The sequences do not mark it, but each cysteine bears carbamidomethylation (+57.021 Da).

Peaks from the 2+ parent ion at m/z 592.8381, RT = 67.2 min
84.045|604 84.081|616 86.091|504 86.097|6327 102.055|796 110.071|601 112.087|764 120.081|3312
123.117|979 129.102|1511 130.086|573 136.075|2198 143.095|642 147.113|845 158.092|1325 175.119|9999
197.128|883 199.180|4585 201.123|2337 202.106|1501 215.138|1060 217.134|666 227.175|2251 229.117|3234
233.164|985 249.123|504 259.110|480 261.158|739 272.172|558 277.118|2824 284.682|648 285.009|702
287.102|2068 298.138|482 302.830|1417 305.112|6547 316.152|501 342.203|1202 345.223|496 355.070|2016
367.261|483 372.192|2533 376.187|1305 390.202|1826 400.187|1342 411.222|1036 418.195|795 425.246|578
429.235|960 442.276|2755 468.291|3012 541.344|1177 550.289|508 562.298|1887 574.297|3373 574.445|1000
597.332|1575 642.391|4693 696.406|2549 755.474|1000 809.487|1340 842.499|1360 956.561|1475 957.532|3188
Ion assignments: y(1) +R 175.119, y(2) +P 272.172, y(4) +PV 468.291, y(5) +E 597.332, y(6) +V 696.406, y(7) +L 809.487, y(8) +F 956.561, b(2) +VE 229.117, b(3) +F 376.187, y(1)-NH3 158.092, a(2) 201.123, internal LVE 342.203, internal EFL-H2O 372.192, internal EFL 390.202, Imm-E-H2O 84.045, Imm-L/I 86.097, Imm-E 102.055, Imm-R-NH3 112.087, Imm-F 120.081
Candidate: VEFLVEPVPR, probability 0.99
Formula: C56H89N13O15
Theoretical neutral mass: 1183.6601 Da
Error: +1.3 ppm
Bond coverage: 7 of 9
From protein: Cytosolic endo-beta-N-acetylglucosaminidase (Engase, Q8BX80)
Protein positions: 704-713
Species: Mus musculus
Order not shown by the fragments: V1-E2, P7-V8

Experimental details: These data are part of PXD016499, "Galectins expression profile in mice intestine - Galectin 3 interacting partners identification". The biological material was derived from Mus musculus. Conditions of this sample: strain: C57BL/6; material: jejunum enterocytes. enzyme=trypsin. Which fragmentation method? HCD.